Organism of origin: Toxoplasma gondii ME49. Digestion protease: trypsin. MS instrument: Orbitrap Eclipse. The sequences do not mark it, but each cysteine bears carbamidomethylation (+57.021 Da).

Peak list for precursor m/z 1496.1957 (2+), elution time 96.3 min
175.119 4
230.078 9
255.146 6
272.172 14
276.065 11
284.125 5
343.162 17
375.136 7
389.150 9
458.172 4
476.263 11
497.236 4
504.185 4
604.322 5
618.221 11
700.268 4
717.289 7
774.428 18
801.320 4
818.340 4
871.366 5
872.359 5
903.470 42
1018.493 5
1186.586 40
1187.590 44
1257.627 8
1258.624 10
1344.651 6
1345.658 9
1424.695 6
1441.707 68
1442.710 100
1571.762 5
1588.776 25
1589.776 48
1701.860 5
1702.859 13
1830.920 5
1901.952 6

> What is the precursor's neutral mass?
Applying (m/z − 1.00728) × 2 yields 2990.377 Da.

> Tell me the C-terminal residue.
That is arginine (R).

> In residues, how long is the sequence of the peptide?
28 amino acid residues.

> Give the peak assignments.
175.119 y1+, 272.172 y2+, 476.263 y4+, 604.322 y5+, 774.428 y7+, 903.470 y8+, 1018.493 y9+, 1186.586 y11+, 1257.627 y12+, 1344.651 y13+, 1441.707 y14+, 1588.776 y15+, 1701.860 y16+, 1187.590 y23++, 230.078 b2+, 343.162 b3+, 618.221 b5+, 717.289 b6+, 818.340 b7+, 255.146 y2-NH3+, 1424.695 y14-NH3+, 1571.762 y15-NH3+, 700.268 b6-NH3+, 871.366 b8-H2O+, 276.065 int CD, 284.125 int PAD, 375.136 int CDV, 389.150 int DLC, 1258.624 y12+ isotope, 1345.658 y13+ isotope, 1442.710 y14+ isotope

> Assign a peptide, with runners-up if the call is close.
NDLCDVTASDAQIFPSAPADEGLQGFPR - 0.99

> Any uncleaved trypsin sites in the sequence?
No.